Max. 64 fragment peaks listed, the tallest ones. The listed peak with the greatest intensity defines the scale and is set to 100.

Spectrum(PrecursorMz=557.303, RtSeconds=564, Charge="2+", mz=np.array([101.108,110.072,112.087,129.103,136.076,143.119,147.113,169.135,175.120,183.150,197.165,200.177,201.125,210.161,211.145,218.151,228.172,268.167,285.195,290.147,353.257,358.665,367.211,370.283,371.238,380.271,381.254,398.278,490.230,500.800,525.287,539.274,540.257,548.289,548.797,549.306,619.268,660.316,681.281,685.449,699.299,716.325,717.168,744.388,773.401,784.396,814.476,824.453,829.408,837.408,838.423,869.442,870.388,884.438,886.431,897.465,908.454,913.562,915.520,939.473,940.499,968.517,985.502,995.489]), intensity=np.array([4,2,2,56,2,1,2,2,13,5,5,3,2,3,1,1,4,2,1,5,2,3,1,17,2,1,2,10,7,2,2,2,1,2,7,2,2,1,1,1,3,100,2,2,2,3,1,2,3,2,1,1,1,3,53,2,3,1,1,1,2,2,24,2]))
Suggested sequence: KVGIPEAEDR (very strong, 99%)
Chemical formula: C47H80N14O17
Calculated mass: 1112.5826 Da
Intensity explained: 66%
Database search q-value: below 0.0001
From protein: ABC transporter (DEACI_2836, A0A8S0VXQ4)
Protein's organism: Acididesulfobacillus acetoxydans
Ion assignments:
a_1+	101.108
Imm-R-NH3	112.087
y_1+	175.120
a_2+	200.177
b_2-H2O+	210.161
b_2-NH3+	211.145
b_2+	228.172
b_3-NH3+	268.167
b_3+	285.195
y_2+	290.147
y_6++	358.665
a_4+	370.283
b_4-H2O+	380.271
b_4-NH3+	381.254
b_4+	398.278
y_4+	490.230
y_5+	619.268
y_6-NH3+	699.299
y_6+	716.325
b_8+	824.453
y_7+	829.408
y_8+	886.431
y_9+	985.502

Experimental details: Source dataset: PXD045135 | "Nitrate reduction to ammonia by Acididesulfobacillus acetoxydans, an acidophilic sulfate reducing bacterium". Biological source: Acididesulfobacillus acetoxydans. Sample conditions: strain: DSM 29876; material: cells; medium: anoxic basal medium with glycerol and yeast extract; time: mid-exponential phase; treatment: sulfate as electron acceptor (20 mM sulfate). Digestion enzyme: trypsin. Instrument: Orbitrap Exploris 480 (fragmentation by HCD).